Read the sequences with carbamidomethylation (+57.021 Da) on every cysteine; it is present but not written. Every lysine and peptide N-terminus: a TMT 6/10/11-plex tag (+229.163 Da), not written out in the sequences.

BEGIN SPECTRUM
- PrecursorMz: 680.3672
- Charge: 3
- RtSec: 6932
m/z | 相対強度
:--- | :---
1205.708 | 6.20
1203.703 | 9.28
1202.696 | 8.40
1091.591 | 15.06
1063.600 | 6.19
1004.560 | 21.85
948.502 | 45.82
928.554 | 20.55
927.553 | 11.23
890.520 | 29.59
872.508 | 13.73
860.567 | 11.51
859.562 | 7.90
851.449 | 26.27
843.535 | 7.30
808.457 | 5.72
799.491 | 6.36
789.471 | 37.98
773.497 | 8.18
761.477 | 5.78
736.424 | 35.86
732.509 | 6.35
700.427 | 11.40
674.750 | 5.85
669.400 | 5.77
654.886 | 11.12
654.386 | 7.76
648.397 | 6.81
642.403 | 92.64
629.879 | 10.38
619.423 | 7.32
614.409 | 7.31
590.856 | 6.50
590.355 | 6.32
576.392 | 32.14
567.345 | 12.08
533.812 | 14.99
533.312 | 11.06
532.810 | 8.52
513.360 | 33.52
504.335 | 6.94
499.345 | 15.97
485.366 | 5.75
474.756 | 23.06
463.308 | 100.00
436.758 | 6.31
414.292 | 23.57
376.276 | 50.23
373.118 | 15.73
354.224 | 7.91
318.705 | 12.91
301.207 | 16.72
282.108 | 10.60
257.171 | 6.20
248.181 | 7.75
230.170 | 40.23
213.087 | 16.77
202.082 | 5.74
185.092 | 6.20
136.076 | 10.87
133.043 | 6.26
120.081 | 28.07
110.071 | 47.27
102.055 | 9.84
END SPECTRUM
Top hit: ALVEFTNSPDCLSK (prob. 0.99)
Modifications: only the fixed ones
Monoisotopic mass: 2038.0811 Da
Mass error: -0.6 ppm
Share of listed intensity explained: 67%
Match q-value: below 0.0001
From protein: Importin N-terminal domain-containing protein (XPO7, A0ABI7Z9S0)
Observed mass: 2038.080 Da
Stretches of unproven order: none
Identified fragments:
102.055	immonium E
120.081	immonium F
133.043	immonium C(cam)
185.092	internal-SP
202.082	internal-NS
213.087	internal-PD
230.170	whole tag
301.207	b1
373.118	internal-PDC
376.276	y1
414.292	b2
463.308	y2
474.756	y6(2+)
485.366	a3
513.360	b3
576.392	y3
614.409	a4
642.403	b4
736.424	y4
761.477	a5
789.471	b5
851.449	y5
872.508	b6-H2O
890.520	b6
948.502	y6
1004.560	b7
1063.600	a8
1091.591	b8

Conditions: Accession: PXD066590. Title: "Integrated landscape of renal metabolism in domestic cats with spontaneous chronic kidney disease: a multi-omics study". Sample source (organism): Felis catus. Sample details: material: kidney medulla. The peptides result from digestion with trypsin. Acquisition was done on Orbitrap Fusion Lumos.